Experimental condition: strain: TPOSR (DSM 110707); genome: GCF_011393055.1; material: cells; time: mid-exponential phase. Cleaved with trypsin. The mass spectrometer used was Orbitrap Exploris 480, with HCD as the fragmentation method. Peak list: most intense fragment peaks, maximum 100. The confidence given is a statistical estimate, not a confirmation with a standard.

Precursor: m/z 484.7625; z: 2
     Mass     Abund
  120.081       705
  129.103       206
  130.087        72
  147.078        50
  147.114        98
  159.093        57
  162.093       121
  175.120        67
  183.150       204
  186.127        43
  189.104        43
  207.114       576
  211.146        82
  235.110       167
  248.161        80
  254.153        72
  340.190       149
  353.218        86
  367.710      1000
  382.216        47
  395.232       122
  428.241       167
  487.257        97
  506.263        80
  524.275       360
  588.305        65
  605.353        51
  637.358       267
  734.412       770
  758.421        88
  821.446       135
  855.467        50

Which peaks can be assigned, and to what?
147.114: y1 +K
248.161: y2 +T
395.232: y3 +F
524.275: y4 +E
637.358: y5 +I
734.412: y6 +P
367.710: y6++
821.446: y7 +S
235.110: b2 +FS
129.103: y1-H2O
130.087: y1-NH3
506.263: y4-H2O
207.114: a2
183.150: internal-PI-CO
211.146: internal-PI
340.190: internal-PIE
487.257: internal-PIEF
588.305: internal-PIEFT
120.081: imm. F

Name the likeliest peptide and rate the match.
FSPIEFTK - confident

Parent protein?
Deoxyribonuclease-4 (SAMN02745219_03045, A0A1M6L4C7, Desulfofundulus thermosubterraneus), residues 219 to 226.

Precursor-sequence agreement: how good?
The deviation from the calculated m/z of 484.7580 is +9.2 ppm.

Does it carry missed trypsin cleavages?
No, none.